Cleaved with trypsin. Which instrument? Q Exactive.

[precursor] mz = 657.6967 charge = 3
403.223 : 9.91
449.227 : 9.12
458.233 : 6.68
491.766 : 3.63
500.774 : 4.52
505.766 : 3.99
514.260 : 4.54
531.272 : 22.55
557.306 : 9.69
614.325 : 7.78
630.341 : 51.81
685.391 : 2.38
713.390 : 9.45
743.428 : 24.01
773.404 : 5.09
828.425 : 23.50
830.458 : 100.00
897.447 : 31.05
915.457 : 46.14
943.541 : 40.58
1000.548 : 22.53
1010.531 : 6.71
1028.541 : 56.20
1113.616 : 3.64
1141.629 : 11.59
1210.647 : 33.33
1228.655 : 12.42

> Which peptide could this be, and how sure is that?
1) ATRLDGVDSLLSIVQMPR, near certain, 99%

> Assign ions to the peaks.
531.272 y4
630.341 y5
743.428 y6
830.458 y7
943.541 y8
557.306 b5
614.325 b6
713.390 b7
828.425 b8
915.457 b9
458.233 b9++
1028.541 b10
1141.629 b11
1228.655 b12
897.447 b9-H2O
449.227 b9-H2O++
1010.531 b10-H2O
505.766 b10-H2O++
1210.647 b12-H2O
1000.548 a10

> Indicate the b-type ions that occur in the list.
b5, b6, b7, b8, b9, b10, b11 and b12.

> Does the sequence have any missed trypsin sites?
Number missed: 1, directly after R3.

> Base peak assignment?
mz=830.458; ion=y7; description=the last 7 residues (SIVQMPR), charge 1+